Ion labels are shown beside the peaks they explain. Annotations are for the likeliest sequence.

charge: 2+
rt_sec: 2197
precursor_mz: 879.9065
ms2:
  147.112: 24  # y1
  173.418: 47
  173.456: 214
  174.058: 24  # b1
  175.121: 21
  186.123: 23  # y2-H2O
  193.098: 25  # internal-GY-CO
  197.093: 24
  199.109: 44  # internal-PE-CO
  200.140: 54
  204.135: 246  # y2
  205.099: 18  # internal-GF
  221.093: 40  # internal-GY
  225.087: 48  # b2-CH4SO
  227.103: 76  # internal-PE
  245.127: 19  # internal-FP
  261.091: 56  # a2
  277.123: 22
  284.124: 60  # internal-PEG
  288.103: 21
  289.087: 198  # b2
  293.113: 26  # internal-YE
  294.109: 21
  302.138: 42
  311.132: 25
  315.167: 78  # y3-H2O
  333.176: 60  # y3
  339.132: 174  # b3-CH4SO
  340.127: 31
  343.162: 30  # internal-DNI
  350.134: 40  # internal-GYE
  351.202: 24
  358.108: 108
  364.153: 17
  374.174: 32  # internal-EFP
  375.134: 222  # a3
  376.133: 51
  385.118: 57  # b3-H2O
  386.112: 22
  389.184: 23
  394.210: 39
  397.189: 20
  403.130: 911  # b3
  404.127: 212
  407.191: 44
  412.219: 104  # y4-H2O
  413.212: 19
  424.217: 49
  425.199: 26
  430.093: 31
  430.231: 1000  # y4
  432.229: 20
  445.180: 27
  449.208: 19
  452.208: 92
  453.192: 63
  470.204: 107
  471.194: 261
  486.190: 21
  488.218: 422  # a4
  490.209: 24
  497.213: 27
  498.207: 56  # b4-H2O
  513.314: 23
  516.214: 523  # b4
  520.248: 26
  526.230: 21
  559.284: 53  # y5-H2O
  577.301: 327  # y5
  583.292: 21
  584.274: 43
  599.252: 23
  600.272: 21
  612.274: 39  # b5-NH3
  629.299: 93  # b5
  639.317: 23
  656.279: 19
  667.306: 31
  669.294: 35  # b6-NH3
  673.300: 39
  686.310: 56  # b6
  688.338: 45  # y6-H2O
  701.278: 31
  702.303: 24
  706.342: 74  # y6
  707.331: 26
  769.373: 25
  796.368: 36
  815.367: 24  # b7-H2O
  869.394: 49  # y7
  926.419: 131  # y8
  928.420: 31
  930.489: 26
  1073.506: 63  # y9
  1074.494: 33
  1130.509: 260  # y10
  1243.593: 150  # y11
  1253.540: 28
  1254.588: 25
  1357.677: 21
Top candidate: [+26.0157]-M[+15.9949]DNILGFGYEFPEGK
How sure: 0.90
Competing matches: nothing close
Error: +0.8 ppm | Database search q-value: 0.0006 | From protein: YARHG domain-containing protein (HMPREF0397_1238, D5RDF3) | Position in protein: 284-298 | Protein's organism: Fusobacterium nucleatum | Measured neutral mass: 1757.798 Da | Residues the ladder does not order: none

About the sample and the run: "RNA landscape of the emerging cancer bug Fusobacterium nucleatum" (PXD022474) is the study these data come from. Origin (species): Fusobacterium nucleatum subsp. nucleatum ATCC 23726. Sample conditions: strain: ATCC 23726. Enzymatic digestion was performed using trypsin. MS/MS on Orbitrap Fusion, fragmentation by HCD.